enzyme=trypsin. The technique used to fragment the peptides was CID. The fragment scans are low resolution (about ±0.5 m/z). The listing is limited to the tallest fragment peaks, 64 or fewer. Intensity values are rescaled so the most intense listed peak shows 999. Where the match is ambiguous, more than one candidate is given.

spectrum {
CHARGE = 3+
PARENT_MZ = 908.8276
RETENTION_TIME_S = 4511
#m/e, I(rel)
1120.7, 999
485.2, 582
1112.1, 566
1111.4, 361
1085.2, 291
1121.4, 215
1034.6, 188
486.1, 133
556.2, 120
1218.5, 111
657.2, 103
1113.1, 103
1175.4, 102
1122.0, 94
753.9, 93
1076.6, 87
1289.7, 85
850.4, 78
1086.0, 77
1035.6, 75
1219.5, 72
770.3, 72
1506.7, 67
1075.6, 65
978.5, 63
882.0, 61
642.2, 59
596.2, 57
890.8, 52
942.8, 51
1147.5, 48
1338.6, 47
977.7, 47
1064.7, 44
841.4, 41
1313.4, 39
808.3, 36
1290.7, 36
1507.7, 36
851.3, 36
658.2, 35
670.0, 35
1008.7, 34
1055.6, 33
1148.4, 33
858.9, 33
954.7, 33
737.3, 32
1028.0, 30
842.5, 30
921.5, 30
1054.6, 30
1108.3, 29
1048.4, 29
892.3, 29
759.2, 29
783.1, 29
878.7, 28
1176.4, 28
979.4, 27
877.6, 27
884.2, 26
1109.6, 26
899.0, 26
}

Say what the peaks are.
485.2,y4
556.2,y5 +A
657.2,y6 +T
770.3,y7 +I
841.4,y8 +A
1338.6,y13
1506.7,y15 +PA
753.9,y15²⁺
1147.5,b11
1218.5,b12 +A
850.4,b17²⁺
1034.6,b21²⁺
1085.2,b22²⁺ +T
1120.7,b23²⁺ +A
1111.4,b23-H2O²⁺
1048.4,a10
1289.7,b26²⁺ or y26-H2O²⁺
486.1,y4+i
1148.4,b11+i
1219.5,b12+i
1507.7,y15+i

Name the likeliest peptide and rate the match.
{"KGPTAFTEMLAAPAPESALAITAPIQK": 0.99}

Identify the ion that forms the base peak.
Peak at m/z 1120.7, assigned b23²⁺: the first 23 residues (KGPTAFTEMLAAPAPESALAITA), charge 2+.

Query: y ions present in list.
y4, y5, y6, y7, y8, y13 and y15.

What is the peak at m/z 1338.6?
Ion: y13. m/z: 1338.6. Corresponds to the last 13 residues (PESALAITAPIQK), charge 1+.